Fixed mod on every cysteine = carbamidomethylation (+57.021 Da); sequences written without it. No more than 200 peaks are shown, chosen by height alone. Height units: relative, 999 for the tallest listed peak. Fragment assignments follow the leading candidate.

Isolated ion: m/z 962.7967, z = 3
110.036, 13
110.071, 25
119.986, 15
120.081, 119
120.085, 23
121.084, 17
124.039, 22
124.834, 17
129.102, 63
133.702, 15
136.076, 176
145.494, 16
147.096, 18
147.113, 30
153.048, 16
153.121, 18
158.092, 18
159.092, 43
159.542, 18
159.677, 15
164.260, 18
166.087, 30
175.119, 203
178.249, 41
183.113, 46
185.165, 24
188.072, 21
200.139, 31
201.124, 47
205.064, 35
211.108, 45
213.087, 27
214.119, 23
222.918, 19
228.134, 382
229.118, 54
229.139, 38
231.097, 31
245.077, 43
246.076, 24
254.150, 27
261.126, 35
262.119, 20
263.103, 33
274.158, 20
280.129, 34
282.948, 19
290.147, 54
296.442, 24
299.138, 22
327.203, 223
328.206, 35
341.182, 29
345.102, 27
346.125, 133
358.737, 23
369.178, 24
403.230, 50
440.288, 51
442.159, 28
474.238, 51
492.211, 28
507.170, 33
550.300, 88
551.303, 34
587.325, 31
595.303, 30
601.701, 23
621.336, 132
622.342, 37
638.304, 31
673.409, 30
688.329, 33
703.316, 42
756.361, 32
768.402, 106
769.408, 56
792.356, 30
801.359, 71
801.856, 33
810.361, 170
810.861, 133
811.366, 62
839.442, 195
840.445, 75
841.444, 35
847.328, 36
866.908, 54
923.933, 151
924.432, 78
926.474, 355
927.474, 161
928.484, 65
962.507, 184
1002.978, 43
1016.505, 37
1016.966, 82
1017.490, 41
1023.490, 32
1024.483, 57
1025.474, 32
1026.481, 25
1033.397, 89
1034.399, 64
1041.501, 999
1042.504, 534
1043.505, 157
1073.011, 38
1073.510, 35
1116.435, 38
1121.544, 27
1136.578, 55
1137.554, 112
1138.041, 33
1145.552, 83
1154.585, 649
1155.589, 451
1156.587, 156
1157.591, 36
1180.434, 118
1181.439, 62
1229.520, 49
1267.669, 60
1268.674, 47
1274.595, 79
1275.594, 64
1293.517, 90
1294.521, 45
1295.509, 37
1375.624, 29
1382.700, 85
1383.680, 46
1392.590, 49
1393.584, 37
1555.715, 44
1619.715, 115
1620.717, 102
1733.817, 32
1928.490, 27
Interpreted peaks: 120.08 Imm-F; 121.08 Imm-F M+1; 158.09 y1-NH3; 175.12 y1; 200.14 a2; 201.12 int(DI-CO); 205.06 int(M[Oxidation]G); 211.11 b2-NH3; 213.09 int(ET-H2O); 214.12 int(NV); 228.13 b2; 229.12 int(DI); 229.14 b2 M+1; 231.10 int(ET); 245.08 int(DE); 261.13 int(LM[Oxidation]); 290.15 y2; 327.20 b3; 328.21 b3 M+1; 346.13 int(TED); 403.23 y3; 440.29 b4; 474.24 int(NVLM[Oxidation]); 550.30 y4; 551.30 y4 M+1; 587.33 b5; 621.34 y5; 622.34 y5 M+1; 688.33 b12²⁺; 768.40 y6; 769.41 y6 M+1; 801.36 b14-H2O²⁺; 801.86 b14-H2O²⁺ M+1; 810.36 b14²⁺; 810.86 b14²⁺ M+1; 811.37 b14²⁺ M+2; 839.44 y7; 840.45 y7 M+1; 841.44 y7 M+2; 866.91 b15²⁺; 926.47 y8; 927.47 y8 M+1; 928.48 y8 M+2; 1016.51 b9; 1023.49 y9-H2O; 1024.48 b18²⁺; 1041.50 y9; 1042.50 y9 M+1; 1043.51 y9 M+2; 1136.58 y10-H2O; 1137.55 y10-NH3; 1145.55 b10; 1154.59 y10; 1155.59 y10 M+1; 1156.59 y10 M+2; 1157.59 y10 M+3; 1267.67 y11; 1268.67 y11 M+1; 1274.60 b11; 1275.59 b11 M+1; 1382.70 y12; 1555.72 b14-CH4SO; 1619.72 b14; 1620.72 b14 M+1
Likeliest peptide: LNVLM[Oxidation]GEKDEETEDILN[Deamidated]SAFAFLDR
ID confidence: 0.99
Monoisotopic mass: 2885.3641 Da
Precursor mass error: +1.5 ppm
Intensity explained: 72%
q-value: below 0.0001

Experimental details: The origin of the sample is Prevotella intermedia ATCC 25611 = DSM 20706. The sample: strain: ATCC 25611. The protein sample was treated with trypsin for digestion. The measurements were made on Orbitrap Fusion Lumos.